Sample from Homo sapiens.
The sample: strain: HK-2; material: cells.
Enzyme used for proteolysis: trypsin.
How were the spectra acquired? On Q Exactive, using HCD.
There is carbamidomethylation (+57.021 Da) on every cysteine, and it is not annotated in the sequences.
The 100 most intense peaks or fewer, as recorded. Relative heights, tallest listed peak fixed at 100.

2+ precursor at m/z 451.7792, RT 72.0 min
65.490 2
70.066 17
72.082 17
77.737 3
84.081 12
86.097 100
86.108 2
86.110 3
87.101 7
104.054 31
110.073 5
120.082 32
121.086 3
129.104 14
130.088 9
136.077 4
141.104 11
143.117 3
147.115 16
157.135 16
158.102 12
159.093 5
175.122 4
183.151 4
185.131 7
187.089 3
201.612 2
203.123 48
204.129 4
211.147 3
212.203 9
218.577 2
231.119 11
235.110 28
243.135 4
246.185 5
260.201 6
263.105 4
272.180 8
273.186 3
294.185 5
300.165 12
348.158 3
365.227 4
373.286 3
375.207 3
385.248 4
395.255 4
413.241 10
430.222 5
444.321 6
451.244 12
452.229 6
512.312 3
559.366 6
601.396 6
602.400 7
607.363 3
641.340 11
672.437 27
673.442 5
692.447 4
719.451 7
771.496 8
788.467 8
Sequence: MVLDALIK, 99%
Modifications: none | Precursor mass error: +14.6 ppm | Bonds covered: 6 of 7 | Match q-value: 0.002 | Protein: Succinate dehydrogenase [ubiquinone] iron-sulfur subunit, mitochondrial (SDHB, P21912) | Protein positions: 71-78 | Protein's organism: Homo sapiens | Observed mass: 901.544 Da | Order not fixed by the main ion series: L3-D4
Fragment ions:
147.115	y1+
260.201	y2+
373.286	y3+
444.321	y4+
672.437	y6+
771.496	y7+
231.119	b2+
129.104	y1-H2O+
130.088	y1-NH3+
203.123	a2+
157.135	AL-CO internal
185.131	AL internal
413.241	LDAL internal
72.082	immonium V
84.081	immonium K-NH3
86.097	immonium L/I
104.054	immonium M
87.101	immonium L/I M+1
204.129	a2+ M+1
673.442	y6+ M+1